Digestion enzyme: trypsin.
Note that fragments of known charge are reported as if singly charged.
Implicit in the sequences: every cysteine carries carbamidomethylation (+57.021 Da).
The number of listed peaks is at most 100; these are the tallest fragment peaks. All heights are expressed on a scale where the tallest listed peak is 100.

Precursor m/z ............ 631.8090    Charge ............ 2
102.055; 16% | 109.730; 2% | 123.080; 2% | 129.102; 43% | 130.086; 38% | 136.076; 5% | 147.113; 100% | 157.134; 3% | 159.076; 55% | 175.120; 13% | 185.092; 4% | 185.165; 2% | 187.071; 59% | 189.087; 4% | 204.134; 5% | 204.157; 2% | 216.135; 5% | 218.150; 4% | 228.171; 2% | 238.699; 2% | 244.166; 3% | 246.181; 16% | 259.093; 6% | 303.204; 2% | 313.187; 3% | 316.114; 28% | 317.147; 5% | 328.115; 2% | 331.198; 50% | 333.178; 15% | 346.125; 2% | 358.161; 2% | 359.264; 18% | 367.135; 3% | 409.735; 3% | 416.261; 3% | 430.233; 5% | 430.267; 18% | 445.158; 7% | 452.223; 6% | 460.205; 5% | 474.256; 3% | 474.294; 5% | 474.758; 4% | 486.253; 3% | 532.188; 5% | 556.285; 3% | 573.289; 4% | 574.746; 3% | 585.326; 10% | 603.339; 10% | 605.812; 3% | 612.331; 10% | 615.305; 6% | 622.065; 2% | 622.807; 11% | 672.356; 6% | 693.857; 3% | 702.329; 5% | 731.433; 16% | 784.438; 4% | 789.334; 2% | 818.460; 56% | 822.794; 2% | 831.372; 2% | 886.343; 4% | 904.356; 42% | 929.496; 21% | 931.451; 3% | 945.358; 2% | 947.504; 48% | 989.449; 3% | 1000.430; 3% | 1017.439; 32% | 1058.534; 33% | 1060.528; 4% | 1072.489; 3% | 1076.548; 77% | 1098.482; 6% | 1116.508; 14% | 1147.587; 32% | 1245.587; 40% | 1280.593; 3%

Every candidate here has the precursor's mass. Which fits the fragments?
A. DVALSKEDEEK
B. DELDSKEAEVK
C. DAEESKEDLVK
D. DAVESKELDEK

DAEESKEDLVK, option C. Tally of matched b and y ions: 4 for A, 6 for B, 20 for C and 5 for D.

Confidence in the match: 99%
Matched peaks: E immonium at 102.055, y1-H2O at 129.102, y1-NH3 at 130.086, y1 at 147.113, a2 at 159.076, b2 at 187.071, SK internal at 216.135, y2-H2O at 228.171, y2 at 246.181, EE internal at 259.093, b3 at 316.114, EES-H2O internal at 328.115, EES internal at 346.125, EDL internal at 358.161, y3 at 359.264, y7++ at 409.735, b4 at 445.158, SKED internal at 460.205, y8++ at 474.256, y4 at 474.294, KEDL internal at 486.253, b5 at 532.188, y5-H2O at 585.326, y5 at 603.339, precursor-H2O++ at 622.807, y6 at 731.433, b7 at 789.334, y7 at 818.460, b8-H2O at 886.343, b8 at 904.356, y8-H2O at 929.496, y8 at 947.504, a9 at 989.449, b9 at 1017.439, y9-H2O at 1058.534, y9 at 1076.548, b10 at 1116.508, y10 at 1147.587